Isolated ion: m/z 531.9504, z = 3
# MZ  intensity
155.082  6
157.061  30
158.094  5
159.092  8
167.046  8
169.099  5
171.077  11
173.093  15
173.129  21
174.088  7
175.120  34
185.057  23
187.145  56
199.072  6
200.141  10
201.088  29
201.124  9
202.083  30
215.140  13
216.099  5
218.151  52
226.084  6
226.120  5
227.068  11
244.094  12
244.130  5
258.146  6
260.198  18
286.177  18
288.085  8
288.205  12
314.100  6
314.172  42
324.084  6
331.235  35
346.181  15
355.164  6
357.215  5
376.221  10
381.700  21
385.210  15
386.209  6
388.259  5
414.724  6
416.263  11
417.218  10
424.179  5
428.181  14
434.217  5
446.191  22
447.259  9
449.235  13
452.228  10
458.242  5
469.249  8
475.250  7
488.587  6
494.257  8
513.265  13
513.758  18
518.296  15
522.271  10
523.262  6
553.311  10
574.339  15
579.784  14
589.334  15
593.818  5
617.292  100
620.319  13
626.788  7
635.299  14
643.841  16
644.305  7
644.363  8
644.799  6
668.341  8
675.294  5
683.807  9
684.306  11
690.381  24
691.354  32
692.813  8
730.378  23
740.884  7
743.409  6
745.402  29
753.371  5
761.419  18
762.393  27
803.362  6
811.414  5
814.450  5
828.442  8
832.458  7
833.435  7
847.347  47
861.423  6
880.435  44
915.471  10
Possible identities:
1) AAHTAPAAAAATAAATQK [near certain]
PTMs: none
Calculated mass: 1592.8271 Da
Precursor mass error: +1.4 ppm
Intensity explained: 18%
Precursor neutral mass: 1592.829 Da
Order not shown by the fragments: A1-A5, P6-A7, T16-K18
Peak assignments:
b8 691.35
b9 762.39
y7 690.38
b9++ 381.70
y8 761.42
y5 518.30
y6 589.33
b8++ 346.18
b7 620.32
b5 452.23
b10++ 417.22
y3 376.22
y4 447.26
b12-H2O++ 494.26
b10 833.44
y9 832.46
y8-H2O 743.41
y2-NH3 258.15
y9-H2O 814.45
b5-H2O 434.22

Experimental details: Enzyme used for proteolysis: trypsin. These are HCD spectra acquired on Orbitrap Fusion.